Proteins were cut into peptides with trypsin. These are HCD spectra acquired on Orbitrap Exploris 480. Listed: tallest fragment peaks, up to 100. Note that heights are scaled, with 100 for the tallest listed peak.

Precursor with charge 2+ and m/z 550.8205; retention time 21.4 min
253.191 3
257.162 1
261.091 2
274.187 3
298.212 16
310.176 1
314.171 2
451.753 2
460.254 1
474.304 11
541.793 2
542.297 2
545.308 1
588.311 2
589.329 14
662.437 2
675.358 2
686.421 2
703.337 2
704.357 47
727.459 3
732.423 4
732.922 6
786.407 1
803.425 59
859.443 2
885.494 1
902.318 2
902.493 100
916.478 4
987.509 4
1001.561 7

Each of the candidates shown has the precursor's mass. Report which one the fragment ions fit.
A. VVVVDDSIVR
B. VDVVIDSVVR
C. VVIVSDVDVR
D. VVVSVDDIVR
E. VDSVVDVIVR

Option A: VVVVDDSIVR. b and y ions with a match: 9 for A, 3 for B, 4 for C, 6 for D and 2 for E.

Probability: 99%
Annotation: 257.162: y2-NH3+; 274.187: y2+; 298.212: b3+; 314.171: internal VVD; 451.753: y8++; 474.304: y4+; 589.329: y5+; 704.357: y6+; 803.425: y7+; 902.493: y8+; 1001.561: y9+